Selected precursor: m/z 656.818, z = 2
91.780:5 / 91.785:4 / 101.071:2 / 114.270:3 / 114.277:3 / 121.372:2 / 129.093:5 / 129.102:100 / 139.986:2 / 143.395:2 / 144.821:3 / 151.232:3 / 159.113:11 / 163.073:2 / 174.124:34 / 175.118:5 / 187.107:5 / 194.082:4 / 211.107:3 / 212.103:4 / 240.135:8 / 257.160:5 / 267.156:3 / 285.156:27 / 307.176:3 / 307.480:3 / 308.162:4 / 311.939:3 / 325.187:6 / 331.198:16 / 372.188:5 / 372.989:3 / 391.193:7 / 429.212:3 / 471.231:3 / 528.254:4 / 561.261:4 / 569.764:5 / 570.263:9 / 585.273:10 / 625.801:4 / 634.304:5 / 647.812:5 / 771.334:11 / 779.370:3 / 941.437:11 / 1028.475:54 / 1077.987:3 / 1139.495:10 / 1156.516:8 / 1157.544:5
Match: (+57.02)-VQSGLDAGHSER (confidence 85%)
Theoretical neutral mass: 1311.6167 Da | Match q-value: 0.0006 | Source protein: Alpha-crystallin A chain (Cryaa, P24622) | Location: 169-180 | Taxon: Mus musculus
Assigned peaks: 101.071 -> imm. Q; 129.102 -> a1; 175.118 -> y1; 257.160 -> a2; 285.156 -> b2; 372.188 -> b3; 391.193 -> y3; 429.212 -> b4; 471.231 -> y9 2+; 528.254 -> y4; 569.764 -> b11 2+; 570.263 -> y11-NH3 2+; 585.273 -> y5; 647.812 -> prec-H2O 2+; 771.334 -> y7; 941.437 -> y9; 1028.475 -> y10; 1139.495 -> y11-NH3; 1156.516 -> y11

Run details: The specimen is from Mus musculus. Sample conditions: material: retina; genotype: wild type; health: healthy; time: postnatal day 38; setting: dark rearing to postnatal day 28, then cyclic light rearing for 9 days; sex: male. Proteolysis was carried out with trypsin. Instrument: Q Exactive (fragmentation by HCD).